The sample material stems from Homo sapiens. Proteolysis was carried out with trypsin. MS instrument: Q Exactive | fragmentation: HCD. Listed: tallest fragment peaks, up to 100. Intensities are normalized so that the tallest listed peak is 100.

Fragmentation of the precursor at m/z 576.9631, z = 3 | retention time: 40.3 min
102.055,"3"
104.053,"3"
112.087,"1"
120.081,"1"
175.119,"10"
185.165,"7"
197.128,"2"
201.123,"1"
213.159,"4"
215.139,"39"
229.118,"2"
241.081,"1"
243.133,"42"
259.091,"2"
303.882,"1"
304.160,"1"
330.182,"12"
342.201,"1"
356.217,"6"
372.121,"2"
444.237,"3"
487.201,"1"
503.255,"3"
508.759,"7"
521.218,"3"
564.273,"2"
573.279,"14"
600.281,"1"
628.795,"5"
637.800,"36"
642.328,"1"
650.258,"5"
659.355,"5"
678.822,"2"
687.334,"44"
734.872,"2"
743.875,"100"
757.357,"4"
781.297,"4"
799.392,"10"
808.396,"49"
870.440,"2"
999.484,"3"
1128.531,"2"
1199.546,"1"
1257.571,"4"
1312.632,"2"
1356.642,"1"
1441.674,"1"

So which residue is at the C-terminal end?
Residue: arginine (R).

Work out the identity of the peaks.
175.12 = y1 +R, 304.16 = y2 +E, 503.26 = y4 +AQ, 659.36 = y5 +R, 330.18 = y5 2+, 444.24 = y7 2+ +LD, 508.76 = y8 2+ +E, 573.28 = y9 2+ +E, 637.80 = y10 2+ +E, 687.33 = y11 2+ +V, 743.88 = y12 2+ +L, 808.40 = y13 2+ +Q(+0.98), 243.13 = b2 +IQ(+0.98), 356.22 = b3 +L, 642.33 = y5-NH3, 757.36 = y6-NH3, 870.44 = y7-NH3, 999.48 = y8-NH3, 1128.53 = y9-NH3, 564.27 = y9-H2O 2+, 1257.57 = y10-NH3, 628.80 = y10-H2O 2+, 1356.64 = y11-NH3, 678.82 = y11-NH3 2+, 734.87 = y12-H2O 2+, 799.39 = y13-H2O 2+, 215.14 = a2, 185.17 = internal LV-CO, 201.12 = internal VE-CO, 213.16 = internal LV, 229.12 = internal VE, 241.08 = internal EE-H2O, 259.09 = internal EE, 342.20 = internal Q(+0.98)LV, 487.20 = internal VEEE, 102.06 = immonium E, 112.09 = immonium R-NH3

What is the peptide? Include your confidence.
IQ(+0.98)LVEEELDRAQER
Est. probability: 0.99
Other possibilities: none found

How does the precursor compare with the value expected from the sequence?
Theoretical m/z = 576.9636, thus error = -0.9 ppm.